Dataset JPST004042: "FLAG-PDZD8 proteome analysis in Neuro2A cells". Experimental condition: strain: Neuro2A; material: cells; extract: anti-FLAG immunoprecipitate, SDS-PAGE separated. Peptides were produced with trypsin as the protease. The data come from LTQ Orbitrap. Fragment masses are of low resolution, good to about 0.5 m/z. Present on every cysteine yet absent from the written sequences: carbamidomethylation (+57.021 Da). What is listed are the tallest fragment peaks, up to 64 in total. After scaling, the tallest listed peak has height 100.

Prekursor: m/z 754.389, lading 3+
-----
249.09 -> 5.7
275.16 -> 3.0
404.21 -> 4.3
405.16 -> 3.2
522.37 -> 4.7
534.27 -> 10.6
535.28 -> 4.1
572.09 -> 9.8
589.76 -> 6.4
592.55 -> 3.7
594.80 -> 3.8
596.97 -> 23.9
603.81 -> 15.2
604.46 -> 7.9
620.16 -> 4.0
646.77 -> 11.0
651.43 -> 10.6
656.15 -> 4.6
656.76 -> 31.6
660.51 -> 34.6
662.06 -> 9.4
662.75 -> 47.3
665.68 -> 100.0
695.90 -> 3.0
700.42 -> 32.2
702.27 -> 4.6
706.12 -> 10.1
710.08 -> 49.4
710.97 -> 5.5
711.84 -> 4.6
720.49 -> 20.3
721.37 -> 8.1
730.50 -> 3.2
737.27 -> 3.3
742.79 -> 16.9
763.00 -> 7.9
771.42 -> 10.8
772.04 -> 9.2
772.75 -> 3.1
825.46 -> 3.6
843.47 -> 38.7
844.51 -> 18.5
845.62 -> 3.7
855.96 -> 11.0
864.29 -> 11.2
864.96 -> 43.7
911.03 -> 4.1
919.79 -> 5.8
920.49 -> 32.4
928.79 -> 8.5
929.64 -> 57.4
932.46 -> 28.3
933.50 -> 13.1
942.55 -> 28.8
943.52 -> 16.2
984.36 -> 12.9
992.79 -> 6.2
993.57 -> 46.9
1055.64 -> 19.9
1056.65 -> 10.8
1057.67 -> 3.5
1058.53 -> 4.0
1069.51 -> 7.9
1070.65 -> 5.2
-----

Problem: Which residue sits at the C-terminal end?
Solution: Residue: lysine (K).

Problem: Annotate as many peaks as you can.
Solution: 404.21 y3 +KEK, 843.47 y7, 942.55 y8 +V, 1055.64 y9 +I, 596.97 y10++ +H, 665.68 y11++ +H, 771.42 y13++ +PD, 700.42 y18+++, 534.27 b4, 720.49 b6 +GE, 932.46 b8 +PD, 1069.51 b9 +H, 603.81 b10++ +H, 660.51 b11++ +I, 710.08 b12++ +V, 929.64 b16++, 825.46 y7-H2O, 702.27 b6-H2O, 594.80 b10-H2O++, 651.43 b11-H2O++, 249.09 a2, 662.75 b17+++ or y17+++, 721.37 b6 isotope, 844.51 y7 isotope, 933.50 b8 isotope, 943.52 y8 isotope, 1056.65 y9 isotope, 1070.65 b9 isotope

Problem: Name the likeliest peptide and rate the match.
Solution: YLKEGEPDHHIVPNVEKEK [99%]

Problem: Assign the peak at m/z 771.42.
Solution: The peak at m/z 771.42 comes from y13++, that is, the last 13 residues (PDHHIVPNVEKEK), charge 2+.

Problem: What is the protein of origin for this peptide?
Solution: PDZ domain-containing protein 8 (Pdzd8, B9EJ80), residues 788 to 806.

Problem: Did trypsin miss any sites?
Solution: 2 found, after K3 and K17.

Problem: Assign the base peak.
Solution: mz=665.68; ion=y11++; description=the last 11 residues (HHIVPNVEKEK), charge 2+